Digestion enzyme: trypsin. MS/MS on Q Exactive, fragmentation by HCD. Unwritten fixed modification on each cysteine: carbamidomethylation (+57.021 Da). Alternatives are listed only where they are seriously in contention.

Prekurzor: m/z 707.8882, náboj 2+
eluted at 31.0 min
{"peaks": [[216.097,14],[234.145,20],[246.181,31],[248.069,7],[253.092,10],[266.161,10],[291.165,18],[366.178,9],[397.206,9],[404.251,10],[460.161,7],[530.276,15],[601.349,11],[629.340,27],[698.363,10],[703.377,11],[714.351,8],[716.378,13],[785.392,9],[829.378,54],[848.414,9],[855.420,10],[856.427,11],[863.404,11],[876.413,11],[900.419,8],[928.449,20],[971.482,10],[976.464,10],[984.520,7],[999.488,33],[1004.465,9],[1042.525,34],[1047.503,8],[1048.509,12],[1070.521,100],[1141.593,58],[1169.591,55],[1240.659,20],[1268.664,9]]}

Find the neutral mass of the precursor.
Result 1413.762 Da; calc: (m/z − 1.00728) × 2.

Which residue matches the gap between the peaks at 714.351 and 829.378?
The gap is 115.027, which matches aspartate (D), residue mass 115.027.

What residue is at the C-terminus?
Lysine (K).

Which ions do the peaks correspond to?
ion	m/z
y2 +VK	246.181
b2 +SQ	216.097
b6	714.351
b7 +D	829.378
b8 +V	928.449
b9 +A	999.488
b10 +A	1070.521
b11 +V	1169.591
b12 +V	1268.664
a9	971.482
a10	1042.525
a11	1141.593
a12	1240.659

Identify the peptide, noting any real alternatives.
SQLNRDDVAAVVK
Est. probability: 0.99
Probable co-eluting peptide: MREIVSCQAGQCGNQIGSK (3+, m/z 708.33): y2 234.145, y3 291.165, y4 404.251, b4 530.276, b5 629.340, b6 716.378, y8 863.404, b8 1004.465